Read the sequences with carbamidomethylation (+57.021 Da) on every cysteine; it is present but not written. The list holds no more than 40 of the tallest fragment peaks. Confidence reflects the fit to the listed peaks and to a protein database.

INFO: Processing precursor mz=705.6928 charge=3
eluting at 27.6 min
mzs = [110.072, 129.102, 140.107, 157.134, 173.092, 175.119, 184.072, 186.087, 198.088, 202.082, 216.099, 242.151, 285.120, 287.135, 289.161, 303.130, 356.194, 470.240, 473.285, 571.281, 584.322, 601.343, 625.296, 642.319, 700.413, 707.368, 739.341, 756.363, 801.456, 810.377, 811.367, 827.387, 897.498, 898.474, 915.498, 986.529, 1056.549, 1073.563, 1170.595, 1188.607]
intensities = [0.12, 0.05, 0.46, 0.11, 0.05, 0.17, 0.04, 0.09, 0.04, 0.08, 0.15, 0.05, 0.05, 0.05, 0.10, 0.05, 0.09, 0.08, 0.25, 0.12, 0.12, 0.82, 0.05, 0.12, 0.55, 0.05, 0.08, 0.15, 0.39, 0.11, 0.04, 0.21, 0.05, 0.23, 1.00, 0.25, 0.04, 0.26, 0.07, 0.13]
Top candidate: [Propionyl]-KGNNTANATNSANTVQK[Propionyl]NR
Confidence: 80%
Not ruled out: K[Propionyl]GNNTANATNSANTVQK[Propionyl]NR (5%)
Positional isomers that this scan does not fully resolve.
Protein match: Suppressor protein STM1 (STM1, P39015)
Species: Saccharomyces cerevisiae
Neutral mass: 2114.057 Da
Peaks accounted for, assuming the first: 175.119 (y1); 289.161 (y2); 473.285 (y3); 601.343 (y4); 700.413 (y5); 801.456 (y6); 915.498 (y7); 986.529 (y8); 1073.563 (y9); 242.151 (b2); 356.194 (b3); 470.240 (b4); 571.281 (b5); 642.319 (b6); 756.363 (b7); 827.387 (b8); 584.322 (y4-NH3); 897.498 (y7-H2O); 898.474 (y7-NH3); 1056.549 (y9-NH3); 1170.595 (y10-NH3); 625.296 (b6-NH3); 739.341 (b7-NH3); 810.377 (b8-NH3); 157.134 (a1); 173.092 (int. TA); 184.072 (int. NS-H2O); 186.087 (int. AN); 198.088 (int. NT-H2O); 202.082 (int. NS); 216.099 (int. NT); 285.120 (int. TNS-H2O); 287.135 (int. NTA); 303.130 (int. TNS)

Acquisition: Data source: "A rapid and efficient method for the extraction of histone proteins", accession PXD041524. Sampled organism(s): Saccharomyces cerevisiae. The study develops a filter-aided sample preparation method using acidified ethanol to extract histones from yeast and mammalian cells, aiming to preserve histone integrity and prevent H3 N-terminal clipping. Histone modifications are then profiled by LC-MS/MS, including in fungal clinical isolates available in small amounts. For digestion, trypsin was used. Mass spectrometer used: Q Exactive HF.